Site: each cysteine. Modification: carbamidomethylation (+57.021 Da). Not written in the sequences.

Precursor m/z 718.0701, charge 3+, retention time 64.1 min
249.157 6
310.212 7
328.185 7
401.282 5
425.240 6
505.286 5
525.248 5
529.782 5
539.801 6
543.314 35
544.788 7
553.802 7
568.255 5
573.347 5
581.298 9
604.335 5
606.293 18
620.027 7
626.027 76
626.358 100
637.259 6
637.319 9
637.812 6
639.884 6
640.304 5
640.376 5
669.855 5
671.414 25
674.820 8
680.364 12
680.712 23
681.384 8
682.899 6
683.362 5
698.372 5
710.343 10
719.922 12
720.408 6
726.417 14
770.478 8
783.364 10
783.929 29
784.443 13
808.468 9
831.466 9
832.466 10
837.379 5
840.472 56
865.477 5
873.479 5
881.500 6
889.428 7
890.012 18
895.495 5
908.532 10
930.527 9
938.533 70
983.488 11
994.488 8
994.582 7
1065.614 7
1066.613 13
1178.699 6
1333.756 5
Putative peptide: IYPVLDSSVLASHVKPALDK
Est. probability: 0.99
Not ruled out: nothing close
PTMs: none; Precursor mass error: -2.5 ppm; Share of listed intensity explained: 59%; Cleavages seen: 12 of 19; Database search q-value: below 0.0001; Neutral mass: 2151.188 Da
Ion assignments:
ion	m/z
y5	543.314
y6	671.414
y7	770.478
y9	994.582
y10	1065.614
y11	1178.699
y13++	682.899
y14++	726.417
y15++	783.929
y16++	840.472
y17++	890.012
y18++	938.533
y18+++	626.027
y16-H2O++	831.466
y17-NH3++	881.500
a2	249.157
int PVL	310.212
int VLD	328.185
int PVLD	425.240
y18+++ 13C	626.358

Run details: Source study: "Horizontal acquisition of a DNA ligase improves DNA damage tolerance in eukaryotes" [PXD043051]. The specimen is from Adineta vaga. The sample: material: whole animal soluble protein extract. The protease here was trypsin. Spectra from timsTOF Pro.